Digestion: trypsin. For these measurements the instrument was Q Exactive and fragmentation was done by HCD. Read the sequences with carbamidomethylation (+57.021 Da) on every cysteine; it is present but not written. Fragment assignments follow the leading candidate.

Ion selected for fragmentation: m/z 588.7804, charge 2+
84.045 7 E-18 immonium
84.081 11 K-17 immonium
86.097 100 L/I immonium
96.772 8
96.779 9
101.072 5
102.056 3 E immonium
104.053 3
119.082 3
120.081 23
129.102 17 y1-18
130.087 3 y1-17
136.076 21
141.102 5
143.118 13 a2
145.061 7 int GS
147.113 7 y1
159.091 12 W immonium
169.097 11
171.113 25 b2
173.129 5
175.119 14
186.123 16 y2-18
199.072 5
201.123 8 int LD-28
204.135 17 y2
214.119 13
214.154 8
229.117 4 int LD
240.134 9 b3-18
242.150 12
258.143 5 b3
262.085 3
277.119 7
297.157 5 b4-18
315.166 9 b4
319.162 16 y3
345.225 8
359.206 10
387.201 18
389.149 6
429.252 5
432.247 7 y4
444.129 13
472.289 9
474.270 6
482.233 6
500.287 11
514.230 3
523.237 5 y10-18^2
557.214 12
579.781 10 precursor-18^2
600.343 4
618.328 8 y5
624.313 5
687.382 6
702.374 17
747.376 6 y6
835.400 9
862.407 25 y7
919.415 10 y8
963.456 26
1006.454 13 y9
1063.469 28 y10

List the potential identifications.
LGSGDEWLDGK
How sure: 0.99

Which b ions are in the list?
b2, b3 and b4.

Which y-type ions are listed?
y1, y2, y3, y4, y5, y6, y7, y8, y9 and y10.

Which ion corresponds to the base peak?
The ion L/I immonium gives the peak at m/z 86.097; it corresponds to the immonium ion of leucine or isoleucine.

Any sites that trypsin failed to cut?
No missed sites.